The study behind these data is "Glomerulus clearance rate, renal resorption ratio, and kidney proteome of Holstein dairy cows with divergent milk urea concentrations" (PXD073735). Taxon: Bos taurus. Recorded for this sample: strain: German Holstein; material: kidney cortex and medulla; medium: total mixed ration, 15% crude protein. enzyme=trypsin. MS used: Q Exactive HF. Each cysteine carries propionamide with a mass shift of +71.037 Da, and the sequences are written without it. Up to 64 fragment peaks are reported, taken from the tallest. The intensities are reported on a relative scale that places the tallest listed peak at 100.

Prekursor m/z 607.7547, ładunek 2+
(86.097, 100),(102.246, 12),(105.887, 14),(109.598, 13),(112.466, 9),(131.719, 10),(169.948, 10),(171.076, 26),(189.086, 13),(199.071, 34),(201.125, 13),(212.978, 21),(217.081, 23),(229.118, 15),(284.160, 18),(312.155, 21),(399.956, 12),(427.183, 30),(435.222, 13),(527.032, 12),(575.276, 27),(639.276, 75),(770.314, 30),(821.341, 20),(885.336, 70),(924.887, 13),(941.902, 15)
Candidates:
- ESIDMGM[Oxidation]NSSK (near certain)
Modified residues: oxidation on M7; Chemical formula: C46H79N13O21S2; Mass error: -0.5 ppm; Share of listed intensity explained: 70%; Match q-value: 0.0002; Protein: Adrenodoxin, mitochondrial (FDX1, P00257); Position in protein: 174-184; Protein's organism: Bos taurus; Precursor neutral mass: 1213.495 Da; Order taken from the database: E1-S2, G6-M7, N8-K11
Fragment assignments: 86.097 immonium L/I | 639.276 y6 | 885.336 y8 | 199.071 b2-H2O | 770.314 y7 | 427.183 b4-H2O | 575.276 y6-CH4SO | 217.081 b2 | 312.155 b3-H2O | 821.341 y8-CH4SO | 229.118 internal ID | 435.222 y4 | 189.086 a2